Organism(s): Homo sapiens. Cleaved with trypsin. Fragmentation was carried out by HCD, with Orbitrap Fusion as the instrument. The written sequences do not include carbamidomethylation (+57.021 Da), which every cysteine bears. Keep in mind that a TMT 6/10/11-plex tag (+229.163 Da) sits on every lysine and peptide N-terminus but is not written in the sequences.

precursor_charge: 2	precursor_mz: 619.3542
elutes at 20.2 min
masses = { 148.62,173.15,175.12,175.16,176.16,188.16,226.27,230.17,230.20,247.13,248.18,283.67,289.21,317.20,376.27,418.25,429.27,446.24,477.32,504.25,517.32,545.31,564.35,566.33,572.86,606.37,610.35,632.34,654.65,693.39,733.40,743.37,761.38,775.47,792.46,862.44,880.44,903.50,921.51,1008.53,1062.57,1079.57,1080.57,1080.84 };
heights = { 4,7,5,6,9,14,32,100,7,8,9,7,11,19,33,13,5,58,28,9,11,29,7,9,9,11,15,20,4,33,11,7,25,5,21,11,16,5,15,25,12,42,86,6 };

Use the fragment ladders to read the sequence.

Precursor m/z 619.3542 at 2+ works out to 1236.694 Da neutral mass.

y ions read from the C-terminal end; the starting point is water plus a proton (19.018):
y1 376.27: +357.25 = K(+229.16)
y2 477.32: +101.05 = T
y3 606.37: +129.05 = E
y4 693.39: +87.02 = S
y5 792.46: +99.07 = V
y6 921.51: +129.05 = E
The whole peptide (MH+) lies 316.19 above the last y ion, matching S with the terminal +229.16

Here is the b series, read from the N-terminus and starting from a proton (1.007):
b1 317.20: +316.19 = S with the terminal +229.16
b2 446.24: +129.04 = E
b3 545.31: +99.07 = V
b4 632.34: +87.03 = S
b5 761.38: +129.04 = E
b6 862.44: +101.06 = T
Delta (MH+ - H2O - last b): 357.25 = K(+229.16)

The matching sequence is SEVSETK, which has a calculated mass of 1236.697 Da.

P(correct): 0.99
Fragment assignments:
ion	m/z
y1	376.27
y2	477.32
y3	606.37
y4	693.39
y5	792.46
y6	921.51
b1	317.20
b2	446.24
b3	545.31
b4	632.34
b5	761.38
b6	862.44
y6-18	903.50
b5-18	743.37
a1	289.21
a2	418.25
a3	517.32
precursor-18^2	610.35
intact tag	230.17